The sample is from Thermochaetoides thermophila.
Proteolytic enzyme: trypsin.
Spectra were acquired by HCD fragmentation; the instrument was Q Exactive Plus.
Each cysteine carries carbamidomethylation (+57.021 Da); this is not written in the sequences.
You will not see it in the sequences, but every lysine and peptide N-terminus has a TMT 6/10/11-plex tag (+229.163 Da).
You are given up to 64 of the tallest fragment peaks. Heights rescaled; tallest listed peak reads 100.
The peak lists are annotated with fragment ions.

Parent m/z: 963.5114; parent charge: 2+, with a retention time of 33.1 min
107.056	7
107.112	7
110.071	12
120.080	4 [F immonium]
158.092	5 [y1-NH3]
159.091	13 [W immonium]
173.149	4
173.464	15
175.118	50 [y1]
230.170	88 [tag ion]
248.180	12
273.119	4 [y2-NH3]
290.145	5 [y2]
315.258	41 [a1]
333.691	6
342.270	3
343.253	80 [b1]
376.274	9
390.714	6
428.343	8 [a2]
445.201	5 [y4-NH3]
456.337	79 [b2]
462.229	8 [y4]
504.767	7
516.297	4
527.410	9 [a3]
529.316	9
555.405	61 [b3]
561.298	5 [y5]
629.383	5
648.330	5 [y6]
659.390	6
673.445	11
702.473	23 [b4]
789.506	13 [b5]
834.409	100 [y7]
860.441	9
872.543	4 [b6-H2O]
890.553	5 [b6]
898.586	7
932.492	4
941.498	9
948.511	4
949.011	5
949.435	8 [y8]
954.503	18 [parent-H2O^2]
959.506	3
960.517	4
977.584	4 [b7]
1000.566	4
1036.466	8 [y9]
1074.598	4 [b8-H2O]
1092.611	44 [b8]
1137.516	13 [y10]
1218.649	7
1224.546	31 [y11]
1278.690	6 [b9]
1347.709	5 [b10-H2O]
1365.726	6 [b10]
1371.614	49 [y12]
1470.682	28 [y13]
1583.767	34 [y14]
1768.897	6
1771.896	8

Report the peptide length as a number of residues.
The peptide is 15 residues long.

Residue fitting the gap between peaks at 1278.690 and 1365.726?
A gap of 87.036 fits serine (S), residue mass 87.032.

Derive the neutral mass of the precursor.
1925.008 Da = 2 × (m/z − 1.00728).

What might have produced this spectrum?
- ILVFSTSDWSVATDR 0.99

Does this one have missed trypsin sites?
None were missed.

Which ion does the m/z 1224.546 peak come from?
The peak at m/z 1224.546 is assigned to y11, which represents the last 11 residues (STSDWSVATDR), charge 1+.

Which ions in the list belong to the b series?
b1, b2, b3, b4, b5, b6, b7, b8, b9 and b10.

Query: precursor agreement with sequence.
Computed m/z 963.5121, giving -0.8 ppm error.